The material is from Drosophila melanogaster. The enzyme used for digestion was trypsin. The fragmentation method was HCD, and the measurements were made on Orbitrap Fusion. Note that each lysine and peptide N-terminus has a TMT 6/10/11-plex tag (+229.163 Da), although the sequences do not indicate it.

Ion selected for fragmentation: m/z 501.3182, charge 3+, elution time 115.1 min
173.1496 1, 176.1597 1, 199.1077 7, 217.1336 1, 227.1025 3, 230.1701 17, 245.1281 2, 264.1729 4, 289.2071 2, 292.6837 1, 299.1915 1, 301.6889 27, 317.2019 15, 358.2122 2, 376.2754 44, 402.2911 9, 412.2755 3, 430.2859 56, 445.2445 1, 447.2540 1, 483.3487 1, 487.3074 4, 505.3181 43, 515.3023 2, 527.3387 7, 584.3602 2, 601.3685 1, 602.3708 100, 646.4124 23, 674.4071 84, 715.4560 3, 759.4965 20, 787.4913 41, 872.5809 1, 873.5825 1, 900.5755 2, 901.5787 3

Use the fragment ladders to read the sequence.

Precursor record: m/z 501.3182 | charge 3+ | neutral mass 1500.933 Da.

y fragments, read from the C-terminus, starting with one water and one proton (19.018):
y1 376.2754: +357.2576 = K(+229.16)
y2 505.3181: +129.0427 = E
y3 602.3708: +97.0527 = P
y4 715.4560: +113.0852 = L/I
Last y -> MH+ (whole peptide): 786.48 = a gap, left open

b ladder as read from the N-terminus, with a proton (1.007) as the base:
b1 317.2019: +316.1946 = S with the terminal +229.16
b2 430.2859: +113.0840 = L/I
b3 527.3387: +97.0528 = P
b4 674.4071: +147.0684 = F
b5 787.4913: +113.0842 = L/I
b6 900.5755: +113.0842 = L/I
Remaining mass between the last b ion and MH+ - H2O: 583.35 = a gap, left open

For the matched peptide, SLPFLIPEK, the calculated mass is 1500.932 Da. The masses do not tell L from I, so that choice is not read from the ladders.

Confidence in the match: secure, 99%
Fragment ions:
376.2754 → y1+
505.3181 → y2+
602.3708 → y3+
301.6889 → y3++
715.4560 → y4+
317.2019 → b1+
430.2859 → b2+
527.3387 → b3+
674.4071 → b4+
787.4913 → b5+
900.5755 → b6+
487.3074 → y2-H2O+
584.3602 → y3-H2O+
292.6837 → y3-H2O++
412.2755 → b2-H2O+
289.2071 → a1+
402.2911 → a2+
646.4124 → a4+
759.4965 → a5+
872.5809 → a6+
199.1077 → internal PE-CO
217.1336 → internal PF-CO
227.1025 → internal PE
245.1281 → internal PF
358.2122 → internal LPF
230.1701 → tag ion
873.5825 → a6+ iso1